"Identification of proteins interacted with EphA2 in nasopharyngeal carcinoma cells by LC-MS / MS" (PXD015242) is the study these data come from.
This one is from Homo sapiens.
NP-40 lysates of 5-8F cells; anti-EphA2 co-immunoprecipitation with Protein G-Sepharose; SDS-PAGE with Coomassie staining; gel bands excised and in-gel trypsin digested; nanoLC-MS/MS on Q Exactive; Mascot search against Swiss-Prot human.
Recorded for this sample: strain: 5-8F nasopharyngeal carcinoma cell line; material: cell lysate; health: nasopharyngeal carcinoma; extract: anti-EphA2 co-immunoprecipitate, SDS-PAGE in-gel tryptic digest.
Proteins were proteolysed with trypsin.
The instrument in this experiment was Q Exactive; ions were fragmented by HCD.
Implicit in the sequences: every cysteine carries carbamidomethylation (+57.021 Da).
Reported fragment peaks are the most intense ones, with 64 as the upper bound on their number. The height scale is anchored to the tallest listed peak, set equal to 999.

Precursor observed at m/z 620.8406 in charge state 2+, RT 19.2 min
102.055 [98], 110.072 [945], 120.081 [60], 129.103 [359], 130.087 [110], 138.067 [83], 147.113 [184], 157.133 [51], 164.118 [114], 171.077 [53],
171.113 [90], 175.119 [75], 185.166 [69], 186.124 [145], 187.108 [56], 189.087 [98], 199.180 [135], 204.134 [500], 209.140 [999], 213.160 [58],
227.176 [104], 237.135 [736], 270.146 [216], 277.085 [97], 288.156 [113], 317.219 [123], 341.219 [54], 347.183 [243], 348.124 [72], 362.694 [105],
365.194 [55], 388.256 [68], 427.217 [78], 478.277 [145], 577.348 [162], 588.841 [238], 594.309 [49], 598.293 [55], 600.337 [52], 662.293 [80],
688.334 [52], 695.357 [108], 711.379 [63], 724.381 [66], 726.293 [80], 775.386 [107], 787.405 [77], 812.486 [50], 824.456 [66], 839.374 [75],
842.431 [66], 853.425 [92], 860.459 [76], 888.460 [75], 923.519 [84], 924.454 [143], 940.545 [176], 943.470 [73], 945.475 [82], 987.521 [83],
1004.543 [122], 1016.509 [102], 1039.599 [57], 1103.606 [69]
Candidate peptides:
#1 HVQLVM(ox)EAIGK, firm, 99%
Modifications: oxidation on M6
Elemental formula: C54H93N15O16S
Theoretical neutral mass: 1239.6645 Da
Precursor error: +1.7 ppm
Cleavages seen: 10 of 10
Protein's organism: Homo sapiens
Neutral mass: 1239.667 Da
Order not shown by the fragments: none
Annotated peaks: E immonium (102.055); H immonium (110.072); y1-H2O (129.103); y1-NH3 (130.087); y1 (147.113); internal-IG (171.113); internal-LV-CO (185.166); y2-H2O (186.124); y2-NH3 (187.108); y2 (204.134); a2 (209.140); internal-LV (213.160); b2 (237.135); internal-M(ox)E (277.085); y3 (317.219); internal-VQL (341.219); b3-H2O (347.183); internal-M(ox)EA (348.124); b6++ (362.694); b3 (365.194); y4 (388.256); b7++ (427.217); b4 (478.277); b5 (577.348); precursor-CH4SO++ (588.841); y6-CH4SO (600.337); b6 (724.381); y8-CH4SO (812.486); b7 (853.425); b8-CH4SO (860.459); b8 (924.454); y9-CH4SO (940.545); y9-NH3 (987.521); y9 (1004.543); y10 (1103.606)